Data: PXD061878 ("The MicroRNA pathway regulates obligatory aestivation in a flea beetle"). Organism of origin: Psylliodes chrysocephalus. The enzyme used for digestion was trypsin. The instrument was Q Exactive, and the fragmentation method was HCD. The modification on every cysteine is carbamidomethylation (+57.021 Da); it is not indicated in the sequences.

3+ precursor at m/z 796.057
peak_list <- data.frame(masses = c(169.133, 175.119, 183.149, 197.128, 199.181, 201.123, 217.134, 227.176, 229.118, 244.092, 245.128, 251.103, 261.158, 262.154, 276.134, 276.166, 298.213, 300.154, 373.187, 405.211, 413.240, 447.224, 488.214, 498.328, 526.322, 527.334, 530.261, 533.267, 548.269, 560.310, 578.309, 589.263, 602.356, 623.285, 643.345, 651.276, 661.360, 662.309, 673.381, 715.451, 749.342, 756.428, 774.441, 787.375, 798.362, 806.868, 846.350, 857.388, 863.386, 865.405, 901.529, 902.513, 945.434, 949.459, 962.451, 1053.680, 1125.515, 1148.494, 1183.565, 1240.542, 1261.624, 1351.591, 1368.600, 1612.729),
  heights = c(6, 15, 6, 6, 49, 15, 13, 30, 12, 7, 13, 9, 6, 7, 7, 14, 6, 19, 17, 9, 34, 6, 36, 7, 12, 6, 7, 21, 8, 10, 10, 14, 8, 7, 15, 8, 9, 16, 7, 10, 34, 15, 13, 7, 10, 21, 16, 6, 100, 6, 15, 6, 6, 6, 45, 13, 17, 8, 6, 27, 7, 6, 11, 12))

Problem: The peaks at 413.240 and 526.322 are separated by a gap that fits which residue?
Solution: For a gap of 113.082, the match is leucine or isoleucine (L/I), with residue mass 113.084.

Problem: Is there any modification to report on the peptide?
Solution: No, nothing to report.

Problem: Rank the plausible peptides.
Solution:
- IIADIFTPFQDYVNSEQETR [99%]

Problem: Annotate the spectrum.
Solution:
863.386  y7
199.181  a2
962.451  y8
488.214  internal PFQD
749.342  y6
413.240  b4
227.176  b2
1240.542  y10
533.267  y4
806.868  y13++
300.154  internal IAD
1125.515  y9
373.187  internal PFQ
846.350  y7-NH3
662.309  y5
201.123  internal DI-CO
756.428  b7-H2O
175.119  y1
276.166  y2
774.441  b7
217.134  internal PF-CO
245.128  internal PF
229.118  internal DI
526.322  b5
1612.729  y13
1368.600  y11
798.362  y13-NH3++
405.211  y3
651.276  internal PFQDY
498.328  a5
244.092  internal QD
276.134  internal FQ
857.388  y14++
447.224  internal ADIF
945.434  y8-NH3
261.158  internal IF
298.213  b3
1351.591  y11-NH3